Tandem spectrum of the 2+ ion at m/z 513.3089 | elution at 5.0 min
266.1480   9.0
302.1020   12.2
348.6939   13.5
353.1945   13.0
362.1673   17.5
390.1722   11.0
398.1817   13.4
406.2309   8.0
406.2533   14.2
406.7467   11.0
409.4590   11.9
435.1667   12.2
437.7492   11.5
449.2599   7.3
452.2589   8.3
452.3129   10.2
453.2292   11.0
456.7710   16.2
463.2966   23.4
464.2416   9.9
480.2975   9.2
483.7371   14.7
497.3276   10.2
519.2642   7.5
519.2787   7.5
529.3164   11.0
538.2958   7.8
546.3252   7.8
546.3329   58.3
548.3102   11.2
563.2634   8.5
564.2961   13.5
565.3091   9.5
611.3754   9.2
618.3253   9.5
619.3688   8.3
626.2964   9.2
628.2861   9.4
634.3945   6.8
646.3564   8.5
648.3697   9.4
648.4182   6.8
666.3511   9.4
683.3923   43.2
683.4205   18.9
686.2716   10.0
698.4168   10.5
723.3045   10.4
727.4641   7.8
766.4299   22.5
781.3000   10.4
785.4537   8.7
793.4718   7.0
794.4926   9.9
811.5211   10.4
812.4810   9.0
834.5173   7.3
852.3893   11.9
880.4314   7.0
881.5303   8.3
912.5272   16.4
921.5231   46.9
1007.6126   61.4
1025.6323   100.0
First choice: LTKHQASLK
Confidence: fairly high
Molecular formula: C45H80N14O13 | Precursor mass error: +0.3 ppm | Backbone bonds with an ion: 5 of 8 | Neutral mass: 1024.603 Da | Stretches of unproven order: Q5-S7, L8-K9
Fragment ions:
266.1480   9.0 (?)
302.1020   12.2 (?)
348.6939   13.5 (?)
353.1945   13.0 (?)
362.1673   17.5 (?)
390.1722   11.0 (?)
398.1817   13.4 (?)
406.2309   8.0 (?)
406.2533   14.2 (y7++)
406.7467   11.0 (?)
409.4590   11.9 (?)
435.1667   12.2 (?)
437.7492   11.5 (?)
449.2599   7.3 (?)
452.2589   8.3 (?)
452.3129   10.2 (?)
453.2292   11.0 (?)
456.7710   16.2 (y8++)
463.2966   23.4 (?)
464.2416   9.9 (?)
480.2975   9.2 (b4)
483.7371   14.7 (?)
497.3276   10.2 (?)
519.2642   7.5 (?)
519.2787   7.5 (?)
529.3164   11.0 (?)
538.2958   7.8 (?)
546.3252   7.8 (y5)
546.3329   58.3 (?)
548.3102   11.2 (?)
563.2634   8.5 (?)
564.2961   13.5 (?)
565.3091   9.5 (?)
611.3754   9.2 (?)
618.3253   9.5 (?)
619.3688   8.3 (?)
626.2964   9.2 (?)
628.2861   9.4 (?)
634.3945   6.8 (?)
646.3564   8.5 (?)
648.3697   9.4 (?)
648.4182   6.8 (?)
666.3511   9.4 (y6-NH3)
683.3923   43.2 (y6)
683.4205   18.9 (?)
686.2716   10.0 (?)
698.4168   10.5 (?)
723.3045   10.4 (?)
727.4641   7.8 (?)
766.4299   22.5 (b7)
781.3000   10.4 (?)
785.4537   8.7 (?)
793.4718   7.0 (y7-H2O)
794.4926   9.9 (?)
811.5211   10.4 (?)
812.4810   9.0 (?)
834.5173   7.3 (?)
852.3893   11.9 (?)
880.4314   7.0 (?)
881.5303   8.3 (?)
912.5272   16.4 (y8)
921.5231   46.9 (?)
1007.6126   61.4 (?)
1025.6323   100.0 (?)

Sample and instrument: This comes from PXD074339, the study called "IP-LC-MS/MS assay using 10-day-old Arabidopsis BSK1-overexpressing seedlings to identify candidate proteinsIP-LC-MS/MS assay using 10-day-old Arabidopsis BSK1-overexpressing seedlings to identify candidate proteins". The sample derives from Arabidopsis thaliana. Sample conditions: material: seedlings; time: 10 days; extract: anti-GFP immunoprecipitation. Protease for the digest: trypsin. Fragment spectra were generated by CID and measured on timsTOF Pro.